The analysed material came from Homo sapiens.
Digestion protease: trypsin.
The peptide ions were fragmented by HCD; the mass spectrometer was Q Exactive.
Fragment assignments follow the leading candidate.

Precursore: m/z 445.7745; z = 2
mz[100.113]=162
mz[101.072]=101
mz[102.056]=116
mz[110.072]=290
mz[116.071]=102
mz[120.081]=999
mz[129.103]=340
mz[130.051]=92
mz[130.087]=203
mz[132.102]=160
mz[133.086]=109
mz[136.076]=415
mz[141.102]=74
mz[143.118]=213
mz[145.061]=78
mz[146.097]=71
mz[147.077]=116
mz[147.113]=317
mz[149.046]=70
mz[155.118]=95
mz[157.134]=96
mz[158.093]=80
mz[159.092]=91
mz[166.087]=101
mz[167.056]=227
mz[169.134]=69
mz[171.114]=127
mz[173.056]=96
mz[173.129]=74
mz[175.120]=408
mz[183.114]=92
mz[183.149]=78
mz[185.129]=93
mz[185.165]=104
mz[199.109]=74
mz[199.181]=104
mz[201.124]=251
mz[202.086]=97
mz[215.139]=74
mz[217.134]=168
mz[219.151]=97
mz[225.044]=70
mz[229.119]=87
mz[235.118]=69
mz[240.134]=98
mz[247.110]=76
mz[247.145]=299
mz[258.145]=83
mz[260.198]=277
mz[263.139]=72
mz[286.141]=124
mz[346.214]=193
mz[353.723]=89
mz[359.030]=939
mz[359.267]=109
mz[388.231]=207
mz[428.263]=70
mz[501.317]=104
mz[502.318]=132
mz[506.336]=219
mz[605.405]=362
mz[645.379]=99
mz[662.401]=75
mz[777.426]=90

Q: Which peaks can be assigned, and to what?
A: y1 147.113; y2 260.198; y3 359.267; y4 506.336; y5 605.405; b2 173.056; b3 286.141; y1-H2O 129.103; y1-NH3 130.087; a2 145.061; a3 258.145; internal-VFV 346.214; imm. F 120.081

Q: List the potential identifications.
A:
1) DGIVFVLK (very high, 99%)

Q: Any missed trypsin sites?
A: Zero.

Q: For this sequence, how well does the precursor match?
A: Expected m/z 445.7709; deviation +8.0 ppm.

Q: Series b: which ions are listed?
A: b2 and b3.